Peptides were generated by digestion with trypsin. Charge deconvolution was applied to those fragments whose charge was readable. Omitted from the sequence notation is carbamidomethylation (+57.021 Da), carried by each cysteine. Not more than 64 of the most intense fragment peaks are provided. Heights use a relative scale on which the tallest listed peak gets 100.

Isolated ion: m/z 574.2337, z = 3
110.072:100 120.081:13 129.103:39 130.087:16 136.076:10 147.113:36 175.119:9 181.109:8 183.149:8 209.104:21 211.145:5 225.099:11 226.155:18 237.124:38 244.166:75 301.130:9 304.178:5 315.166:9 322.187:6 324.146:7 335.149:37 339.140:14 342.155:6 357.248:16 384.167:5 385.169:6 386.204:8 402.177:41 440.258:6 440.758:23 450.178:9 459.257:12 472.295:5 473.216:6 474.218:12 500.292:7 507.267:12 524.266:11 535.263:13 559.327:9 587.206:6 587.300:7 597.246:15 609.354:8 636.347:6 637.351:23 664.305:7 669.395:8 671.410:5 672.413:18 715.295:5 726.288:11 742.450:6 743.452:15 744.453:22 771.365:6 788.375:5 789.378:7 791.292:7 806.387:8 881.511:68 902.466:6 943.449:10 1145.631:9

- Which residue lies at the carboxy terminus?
  It is arginine (R).

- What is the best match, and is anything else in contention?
  SHGGPVESDEEFDCR (confidence 99%)

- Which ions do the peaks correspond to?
  110.072 (H immonium); 335.149 (y2); 597.246 (y4); 339.140 (b4); 120.081 (F immonium); 535.263 (b6); 507.267 (a6); 225.099 (b2); 726.288 (y5); 450.178 (y3); 175.119 (y1); 664.305 (b7)

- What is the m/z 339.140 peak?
  Ion: b4. m/z: 339.140. Corresponds to the first 4 residues (SHGG), charge 1+.

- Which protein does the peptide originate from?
  Cytochrome c oxidase subunit 5A, mitochondrial (LOC118277736, A0A2H1VMS2, Spodoptera frugiperda), residues 31 to 45.

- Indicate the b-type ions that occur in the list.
  b2, b4, b6 and b7.